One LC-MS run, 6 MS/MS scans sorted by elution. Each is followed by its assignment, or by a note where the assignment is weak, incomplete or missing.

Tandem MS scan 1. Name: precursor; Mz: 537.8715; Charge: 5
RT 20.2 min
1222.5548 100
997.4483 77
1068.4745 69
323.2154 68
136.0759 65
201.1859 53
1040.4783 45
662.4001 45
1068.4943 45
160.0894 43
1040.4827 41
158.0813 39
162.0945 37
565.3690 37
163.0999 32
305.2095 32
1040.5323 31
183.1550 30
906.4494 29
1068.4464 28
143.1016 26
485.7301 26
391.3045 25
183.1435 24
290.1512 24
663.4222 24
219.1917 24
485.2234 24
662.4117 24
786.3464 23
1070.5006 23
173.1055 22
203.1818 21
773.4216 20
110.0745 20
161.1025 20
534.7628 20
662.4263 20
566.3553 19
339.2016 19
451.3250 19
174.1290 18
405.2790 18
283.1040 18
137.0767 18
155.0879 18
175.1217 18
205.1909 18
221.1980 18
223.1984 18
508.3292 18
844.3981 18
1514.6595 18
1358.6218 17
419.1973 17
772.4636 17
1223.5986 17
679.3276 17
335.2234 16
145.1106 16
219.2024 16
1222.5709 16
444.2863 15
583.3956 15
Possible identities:
#1 [iTRAQ8plex]-RC[Carbamidomethyl]ESC[Carbamidomethyl]APGYEGNPIQPGGK[iTRAQ8plex], probability 0.90
Formula: C99[13C]14H181N33[15N]2O36S2
Neutral mass: 2684.321 Da
Identified fragments: 136.0759 = Y immonium; 305.2095 = whole tag; 339.2016 = PIQ internal; 451.3250 = y(1); 565.3690 = y(3); 662.4117 = y(4); 786.3464 = b(11)^2; 997.4483 = b(5); 1068.4943 = b(6); 1222.5548 = b(8); 1514.6595 = b(10)

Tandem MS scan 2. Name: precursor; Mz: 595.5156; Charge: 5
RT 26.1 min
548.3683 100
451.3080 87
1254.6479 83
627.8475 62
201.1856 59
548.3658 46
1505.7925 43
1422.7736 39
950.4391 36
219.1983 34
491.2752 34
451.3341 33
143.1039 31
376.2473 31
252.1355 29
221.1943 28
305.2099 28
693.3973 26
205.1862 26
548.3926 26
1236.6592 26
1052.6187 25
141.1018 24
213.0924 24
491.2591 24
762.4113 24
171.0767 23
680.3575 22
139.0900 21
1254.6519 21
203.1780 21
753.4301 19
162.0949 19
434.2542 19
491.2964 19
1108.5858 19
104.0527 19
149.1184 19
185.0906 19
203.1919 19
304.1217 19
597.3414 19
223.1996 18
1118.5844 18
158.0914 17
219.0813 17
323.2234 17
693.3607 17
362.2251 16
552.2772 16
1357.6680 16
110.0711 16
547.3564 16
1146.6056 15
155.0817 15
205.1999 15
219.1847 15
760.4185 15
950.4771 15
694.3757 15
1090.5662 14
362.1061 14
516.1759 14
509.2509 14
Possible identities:
#1 [iTRAQ8plex]-ADK[iTRAQ8plex]ESDPATINAATDMDAPK[iTRAQ8plex], probability 0.90
Formula: C105[13C]21H209N32[15N]3O44S
Neutral mass: 2972.542 Da
Identified fragments: 104.0527 = M immonium; 305.2099 = whole tag; 376.2473 = b(1); 491.2752 = b(2); 548.3683 = y(2); 627.8475 = b(6)^2; 762.4113 = b(9)^2; 1052.6187 = b(4); 1236.6592 = b(6)-H2O; 1422.7736 = b(8); 1505.7925 = b(9)-H2O

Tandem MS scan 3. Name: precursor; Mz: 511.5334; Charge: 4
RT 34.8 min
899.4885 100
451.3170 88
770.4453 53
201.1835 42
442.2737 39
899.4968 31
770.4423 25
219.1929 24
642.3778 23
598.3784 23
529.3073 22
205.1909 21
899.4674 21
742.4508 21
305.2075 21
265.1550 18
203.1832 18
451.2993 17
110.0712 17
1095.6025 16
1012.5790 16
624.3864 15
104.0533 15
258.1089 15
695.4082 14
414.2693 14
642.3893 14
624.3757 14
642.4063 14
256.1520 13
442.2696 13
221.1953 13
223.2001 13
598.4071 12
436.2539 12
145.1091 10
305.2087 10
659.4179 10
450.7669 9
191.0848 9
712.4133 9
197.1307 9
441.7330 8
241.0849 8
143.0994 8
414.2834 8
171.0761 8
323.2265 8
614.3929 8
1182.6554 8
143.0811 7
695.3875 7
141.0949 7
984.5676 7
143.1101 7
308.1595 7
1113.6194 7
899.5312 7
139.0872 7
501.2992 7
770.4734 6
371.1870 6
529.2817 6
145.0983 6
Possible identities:
#1 [iTRAQ8plex]-HSLQEITSMNFK[iTRAQ8plex], probability 0.99
Formula: C76[13C]14H147N23[15N]2O26S
Neutral mass: 2042.104 Da
Identified fragments: 104.0533 = M immonium; 110.0712 = H immonium; 256.1520 = b(2)-H2O^2; 258.1089 = QE internal; 265.1550 = b(2)^2; 414.2834 = a(1); 441.7330 = b(5)-NH3^2; 442.2696 = b(1); 451.3170 = y(1); 529.3073 = b(2); 598.3784 = y(2); 614.3929 = a(3); 624.3757 = b(3)-H2O; 642.3893 = b(3); 695.4082 = y(3)-NH3; 742.4508 = a(4); 770.4453 = b(4); 899.4885 = b(5); 1012.5790 = b(6); 1095.6025 = b(7)-H2O; 1113.6194 = b(7); 1182.6554 = b(8)-H2O

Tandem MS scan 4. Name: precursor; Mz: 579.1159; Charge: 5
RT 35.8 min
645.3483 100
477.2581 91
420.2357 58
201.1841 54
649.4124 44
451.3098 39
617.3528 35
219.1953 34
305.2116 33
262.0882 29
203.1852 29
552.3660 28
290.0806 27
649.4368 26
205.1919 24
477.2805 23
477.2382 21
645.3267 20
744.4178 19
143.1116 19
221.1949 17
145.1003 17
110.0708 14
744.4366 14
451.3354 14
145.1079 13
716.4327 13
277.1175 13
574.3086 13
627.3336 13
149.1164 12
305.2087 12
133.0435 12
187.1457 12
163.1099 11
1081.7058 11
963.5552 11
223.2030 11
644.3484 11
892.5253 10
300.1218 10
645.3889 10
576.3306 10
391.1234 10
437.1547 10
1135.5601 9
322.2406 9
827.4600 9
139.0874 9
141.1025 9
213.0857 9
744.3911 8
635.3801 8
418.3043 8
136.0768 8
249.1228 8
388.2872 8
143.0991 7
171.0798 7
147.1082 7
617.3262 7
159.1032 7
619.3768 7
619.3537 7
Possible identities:
#1 [iTRAQ8plex]-DGPAVTC[Carbamidomethyl]EFETLADK[iTRAQ8plex]PTK[iTRAQ8plex], probability 0.99
Formula: C106[13C]21H207N30[15N]3O40S
Neutral mass: 2890.543 Da
Identified fragments: 133.0435 = C(cam) immonium; 305.2087 = whole tag; 391.1234 = TC[Carbamidomethyl]E internal; 420.2357 = b(1); 451.3098 = y(1); 477.2581 = b(2); 552.3660 = y(2); 574.3086 = b(3); 617.3528 = a(4); 627.3336 = b(4)-H2O; 645.3483 = b(4); 649.4124 = y(3); 744.4178 = b(5); 827.4600 = b(6)-H2O; 1081.7058 = y(4)

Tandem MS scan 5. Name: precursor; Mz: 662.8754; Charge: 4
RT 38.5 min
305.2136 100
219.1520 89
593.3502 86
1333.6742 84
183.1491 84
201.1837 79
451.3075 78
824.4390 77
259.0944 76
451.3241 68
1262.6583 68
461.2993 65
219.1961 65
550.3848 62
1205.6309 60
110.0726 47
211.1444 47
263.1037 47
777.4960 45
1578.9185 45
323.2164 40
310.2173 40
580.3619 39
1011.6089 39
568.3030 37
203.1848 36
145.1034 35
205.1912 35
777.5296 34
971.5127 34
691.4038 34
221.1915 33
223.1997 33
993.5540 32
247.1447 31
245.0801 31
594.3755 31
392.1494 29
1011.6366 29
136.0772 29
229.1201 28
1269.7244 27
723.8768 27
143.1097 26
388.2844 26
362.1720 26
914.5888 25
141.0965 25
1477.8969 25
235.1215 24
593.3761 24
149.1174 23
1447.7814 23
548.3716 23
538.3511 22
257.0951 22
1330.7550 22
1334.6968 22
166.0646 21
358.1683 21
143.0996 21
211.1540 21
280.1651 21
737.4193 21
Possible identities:
#1 [iTRAQ8plex]-RAPTC[Carbamidomethyl]SLDGALPLSAQIPALHR, probability 0.60
Neutral mass: 2647.472 Da
Identified fragments: 110.0726 = H immonium; 305.2136 = whole tag; 593.3502 = y(5); 723.8768 = b(11)^2; 1205.6309 = b(8); 1262.6583 = b(9); 1333.6742 = b(10)

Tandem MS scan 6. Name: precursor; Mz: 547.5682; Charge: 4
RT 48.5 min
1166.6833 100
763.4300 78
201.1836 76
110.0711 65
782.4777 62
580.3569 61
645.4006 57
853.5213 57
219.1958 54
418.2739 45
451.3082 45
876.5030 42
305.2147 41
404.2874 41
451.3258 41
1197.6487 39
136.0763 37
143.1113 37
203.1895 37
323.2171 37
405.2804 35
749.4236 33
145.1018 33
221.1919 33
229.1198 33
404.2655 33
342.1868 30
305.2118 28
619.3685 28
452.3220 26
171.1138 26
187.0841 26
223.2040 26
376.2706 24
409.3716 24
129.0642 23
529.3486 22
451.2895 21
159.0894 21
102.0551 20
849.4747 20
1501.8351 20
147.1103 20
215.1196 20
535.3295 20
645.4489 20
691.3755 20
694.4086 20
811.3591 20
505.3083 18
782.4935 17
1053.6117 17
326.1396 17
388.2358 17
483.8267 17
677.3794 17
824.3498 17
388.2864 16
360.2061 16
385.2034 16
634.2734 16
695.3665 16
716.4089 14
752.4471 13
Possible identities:
#1 [iTRAQ8plex]-QLVHALEAALEQEK[iTRAQ8plex], probability 0.90
Formula: C83[13C]14H163N25[15N]2O29
Neutral mass: 2186.244 Da
Identified fragments: 102.0551 = E immonium; 110.0711 = H immonium; 305.2118 = whole tag; 405.2804 = a(1); 451.3258 = y(1); 580.3569 = y(2); 619.3685 = b(9)^2; 782.4777 = b(4); 853.5213 = b(5); 1166.6833 = b(8)

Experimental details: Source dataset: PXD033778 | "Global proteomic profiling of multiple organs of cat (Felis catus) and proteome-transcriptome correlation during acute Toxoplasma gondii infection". Species of origin: Felis catus. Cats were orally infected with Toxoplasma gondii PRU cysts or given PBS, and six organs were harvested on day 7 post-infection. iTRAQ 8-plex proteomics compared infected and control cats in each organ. Experimental condition: time: 7 days post-infection. Protein digestion was performed with trypsin. These spectra were measured on TripleTOF 5600.